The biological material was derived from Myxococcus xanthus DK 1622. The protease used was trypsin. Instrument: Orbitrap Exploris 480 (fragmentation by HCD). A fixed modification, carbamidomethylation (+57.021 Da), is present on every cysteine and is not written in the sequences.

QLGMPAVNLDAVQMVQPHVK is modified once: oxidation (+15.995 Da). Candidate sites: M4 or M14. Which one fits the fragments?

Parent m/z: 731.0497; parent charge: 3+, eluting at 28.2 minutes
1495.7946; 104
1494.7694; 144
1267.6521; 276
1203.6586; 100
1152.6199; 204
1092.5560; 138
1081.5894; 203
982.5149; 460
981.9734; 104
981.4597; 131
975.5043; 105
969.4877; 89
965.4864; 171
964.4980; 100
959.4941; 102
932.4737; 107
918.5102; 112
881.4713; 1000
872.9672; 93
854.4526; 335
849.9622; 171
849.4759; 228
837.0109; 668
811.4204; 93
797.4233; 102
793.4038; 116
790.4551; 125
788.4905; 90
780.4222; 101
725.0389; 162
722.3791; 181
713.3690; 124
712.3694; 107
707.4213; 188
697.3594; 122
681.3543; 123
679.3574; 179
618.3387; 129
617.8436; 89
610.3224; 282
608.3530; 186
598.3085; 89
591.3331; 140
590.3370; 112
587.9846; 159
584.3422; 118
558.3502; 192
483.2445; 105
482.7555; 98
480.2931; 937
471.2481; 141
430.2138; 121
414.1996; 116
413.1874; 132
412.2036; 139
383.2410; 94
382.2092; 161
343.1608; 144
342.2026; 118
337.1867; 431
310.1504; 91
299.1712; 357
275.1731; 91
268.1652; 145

The evidence from y7 at 854.4526, y16++ at 881.4713 and y8 at 982.5149 fits M14 and not M4. The peptide is QLGMPAVNLDAVQM[Oxidation]VQPHVK; the site is M14.

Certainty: confident, 99%
Peaks accounted for:
PAV internal: 268.1652
b3: 299.1712
NLD internal: 343.1608
PAVN internal: 382.2092
y3: 383.2410
b4-H2O: 412.2036
b4-NH3: 413.1874
NLDA internal: 414.1996
b4: 430.2138
y4: 480.2931
y8-NH3++: 483.2445
y5-NH3: 591.3331
b6: 598.3085
y5: 608.3530
PAVNLD internal: 610.3224
b7-H2O: 679.3574
y6: 707.4213
prec-H2O+++: 725.0389
y7-CH4SO: 790.4551
b8-H2O: 793.4038
y14++: 797.4233
b8: 811.4204
y16-CH4SO++: 849.4759
y7: 854.4526
y16-NH3++: 872.9672
y16++: 881.4713
y8-NH3: 965.4864
y18++: 975.5043
y8: 982.5149
y9: 1081.5894
b11-H2O: 1092.5560
y10: 1152.6199
y11-CH4SO: 1203.6586
y11: 1267.6521
y13: 1494.7694